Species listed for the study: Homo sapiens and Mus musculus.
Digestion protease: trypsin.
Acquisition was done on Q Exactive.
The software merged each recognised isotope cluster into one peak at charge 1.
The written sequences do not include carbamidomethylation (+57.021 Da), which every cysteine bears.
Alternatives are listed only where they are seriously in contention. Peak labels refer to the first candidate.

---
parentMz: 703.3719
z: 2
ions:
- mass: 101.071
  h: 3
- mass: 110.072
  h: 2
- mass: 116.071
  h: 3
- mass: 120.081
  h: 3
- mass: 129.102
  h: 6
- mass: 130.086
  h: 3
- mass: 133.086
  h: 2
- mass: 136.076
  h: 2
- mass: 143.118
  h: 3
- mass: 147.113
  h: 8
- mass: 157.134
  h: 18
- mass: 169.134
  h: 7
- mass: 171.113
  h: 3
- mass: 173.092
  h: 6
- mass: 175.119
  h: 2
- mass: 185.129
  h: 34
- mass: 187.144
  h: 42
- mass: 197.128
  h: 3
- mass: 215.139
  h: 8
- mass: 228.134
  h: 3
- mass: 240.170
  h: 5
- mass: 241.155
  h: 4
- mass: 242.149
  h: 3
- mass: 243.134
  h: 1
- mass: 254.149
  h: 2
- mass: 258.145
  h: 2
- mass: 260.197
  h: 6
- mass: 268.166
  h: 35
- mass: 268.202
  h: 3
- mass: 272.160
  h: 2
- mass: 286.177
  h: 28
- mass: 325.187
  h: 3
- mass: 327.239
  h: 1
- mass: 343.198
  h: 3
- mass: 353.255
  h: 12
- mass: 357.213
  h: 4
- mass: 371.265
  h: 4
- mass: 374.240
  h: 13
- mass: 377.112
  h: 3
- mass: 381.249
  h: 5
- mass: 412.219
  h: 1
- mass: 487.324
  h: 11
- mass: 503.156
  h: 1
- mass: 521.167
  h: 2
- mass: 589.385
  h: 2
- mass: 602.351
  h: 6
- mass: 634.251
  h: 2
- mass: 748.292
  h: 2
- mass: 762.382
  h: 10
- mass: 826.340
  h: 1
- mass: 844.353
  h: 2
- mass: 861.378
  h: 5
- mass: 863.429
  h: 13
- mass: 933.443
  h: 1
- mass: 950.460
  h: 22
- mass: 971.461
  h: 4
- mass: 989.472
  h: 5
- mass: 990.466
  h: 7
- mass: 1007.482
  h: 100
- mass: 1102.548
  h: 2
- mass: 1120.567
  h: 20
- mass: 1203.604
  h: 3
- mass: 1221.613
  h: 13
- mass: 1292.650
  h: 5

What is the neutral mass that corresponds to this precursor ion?
A neutral mass of 1404.729 Da follows from (m/z − 1.00728) × 2.

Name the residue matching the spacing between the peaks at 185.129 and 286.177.
The interval measures 101.048 and matches threonine (T), residue mass 101.048.

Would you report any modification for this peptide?
Modifications to report: none.

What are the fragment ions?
{"147.113": "y1", "260.197": "y2", "374.240": "y3", "487.324": "y4", "602.351": "y5", "762.382": "y6", "863.429": "y7", "950.460": "y8", "1007.482": "y9", "1120.567": "y10", "1221.613": "y11", "1292.650": "y12", "185.129": "b2", "286.177": "b3", "129.102": "y1-H2O", "130.086": "y1-NH3", "357.213": "y3-NH3", "933.443": "y8-NH3", "989.472": "y9-H2O", "1102.548": "y10-H2O", "1203.604": "y11-H2O", "268.166": "b3-H2O", "381.249": "b4-H2O", "157.134": "a2", "143.118": "int(IG-CO)", "171.113": "int(IG)", "173.092": "int(AT)", "187.144": "int(TI-CO)", "197.128": "int(TI-H2O)", "215.139": "int(TI)", "228.134": "int(LN)", "254.149": "int(TIG-H2O)", "258.145": "int(IGS)", "272.160": "int(TIG)", "343.198": "int(ATIG)", "377.112": "int(TCD)"}

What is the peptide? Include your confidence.
IATIGSTCDLNLK
Probability correct: 0.99
Lower-ranked matches: none

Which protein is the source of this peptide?
Filamin-C (FLNC, Q14315, Homo sapiens), residues 2147 to 2159 (shared; other genes: 1).

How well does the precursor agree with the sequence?
The error is +0.7 ppm, given a calculated m/z of 703.3714.

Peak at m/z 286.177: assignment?
The identity of the m/z 286.177 peak is b3: the first 3 residues (IAT), charge 1+.